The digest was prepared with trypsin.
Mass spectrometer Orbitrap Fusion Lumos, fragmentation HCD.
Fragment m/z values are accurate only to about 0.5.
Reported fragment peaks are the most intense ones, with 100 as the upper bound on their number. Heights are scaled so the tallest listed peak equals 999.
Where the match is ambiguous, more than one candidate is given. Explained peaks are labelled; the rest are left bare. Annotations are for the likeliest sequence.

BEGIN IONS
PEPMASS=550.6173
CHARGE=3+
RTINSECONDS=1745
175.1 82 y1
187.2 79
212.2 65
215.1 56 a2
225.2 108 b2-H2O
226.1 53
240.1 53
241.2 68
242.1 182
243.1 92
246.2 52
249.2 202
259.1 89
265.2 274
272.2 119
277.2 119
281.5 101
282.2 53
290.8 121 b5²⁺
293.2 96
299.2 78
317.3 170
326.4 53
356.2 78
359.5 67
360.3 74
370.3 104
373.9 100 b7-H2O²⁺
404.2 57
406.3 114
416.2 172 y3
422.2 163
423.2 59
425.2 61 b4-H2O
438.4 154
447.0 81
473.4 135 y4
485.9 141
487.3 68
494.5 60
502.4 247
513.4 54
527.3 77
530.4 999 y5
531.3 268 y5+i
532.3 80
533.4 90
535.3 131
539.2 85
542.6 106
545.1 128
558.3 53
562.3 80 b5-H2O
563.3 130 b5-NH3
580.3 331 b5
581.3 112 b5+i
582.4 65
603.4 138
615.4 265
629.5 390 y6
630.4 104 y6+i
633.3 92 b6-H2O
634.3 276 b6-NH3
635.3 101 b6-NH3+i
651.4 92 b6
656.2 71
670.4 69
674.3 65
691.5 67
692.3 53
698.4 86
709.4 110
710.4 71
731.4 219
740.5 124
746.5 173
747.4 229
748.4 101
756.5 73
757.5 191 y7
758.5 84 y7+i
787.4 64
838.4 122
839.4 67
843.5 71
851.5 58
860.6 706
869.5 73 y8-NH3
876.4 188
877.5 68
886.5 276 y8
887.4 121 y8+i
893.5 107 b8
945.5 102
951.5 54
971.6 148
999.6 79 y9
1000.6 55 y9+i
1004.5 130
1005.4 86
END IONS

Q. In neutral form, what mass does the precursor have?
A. (m/z − 1.00728) × 3 = 1648.830 Da.

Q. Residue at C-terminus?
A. Arginine, symbol R.

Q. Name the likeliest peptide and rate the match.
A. QNAEHAIEQVGGQLR
Certainty: almost certain

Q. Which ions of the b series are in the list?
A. b5, b6 and b8.